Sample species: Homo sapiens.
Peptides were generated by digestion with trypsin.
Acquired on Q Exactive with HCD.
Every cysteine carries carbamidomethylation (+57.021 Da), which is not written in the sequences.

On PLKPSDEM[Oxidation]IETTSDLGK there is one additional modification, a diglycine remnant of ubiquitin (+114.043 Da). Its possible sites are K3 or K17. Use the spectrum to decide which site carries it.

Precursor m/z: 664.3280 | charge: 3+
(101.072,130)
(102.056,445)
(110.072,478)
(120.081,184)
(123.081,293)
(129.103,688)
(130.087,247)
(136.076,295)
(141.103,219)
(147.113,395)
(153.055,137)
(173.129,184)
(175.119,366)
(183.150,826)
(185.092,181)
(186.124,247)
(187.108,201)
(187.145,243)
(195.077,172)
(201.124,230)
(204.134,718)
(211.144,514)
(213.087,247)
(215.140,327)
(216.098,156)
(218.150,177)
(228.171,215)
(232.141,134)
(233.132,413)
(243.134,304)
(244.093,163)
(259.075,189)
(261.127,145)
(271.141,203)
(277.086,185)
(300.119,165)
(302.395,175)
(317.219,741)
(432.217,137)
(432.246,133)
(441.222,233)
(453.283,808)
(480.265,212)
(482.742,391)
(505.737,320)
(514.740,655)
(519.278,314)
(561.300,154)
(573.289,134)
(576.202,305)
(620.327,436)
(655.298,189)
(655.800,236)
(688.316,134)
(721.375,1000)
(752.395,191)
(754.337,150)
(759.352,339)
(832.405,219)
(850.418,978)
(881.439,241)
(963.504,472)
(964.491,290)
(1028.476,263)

For b3 at 453.283, y7 at 721.375 and y8 at 850.418, K3 gives a match and placement on K17 gives none. The site of modification is K3; the peptide is PLK[GG]PSDEM[Oxidation]IETTSDLGK.

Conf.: 99%
Annotated peaks:
147.113,y1 +K
204.134,y2 +G
317.219,y3 +L
432.246,y4 +D
519.278,y5 +S
620.327,y6 +T
721.375,y7 +T
850.418,y8 +E
963.504,y9 +I
211.144,b2 +PL
453.283,b3 +K[GG]
752.395,b6 +PSD
881.439,b7 +E
441.222,b7^2+
1028.476,b8 +M[Oxidation]
514.740,b8^2+
129.103,y1-H2O
130.087,y1-NH3
186.124,y2-H2O
187.108,y2-NH3
832.405,y8-H2O
432.217,b7-H2O^2+
505.737,b8-H2O^2+
183.150,a2
185.092,int PS
215.140,int IE-CO
233.132,int M[Oxidation]I-CO
243.134,int IE
259.075,int EM[Oxidation]-H2O
261.127,int M[Oxidation]I
277.086,int EM[Oxidation]
300.119,int PSD
576.202,int PSDEM[Oxidation]
102.056,immonium E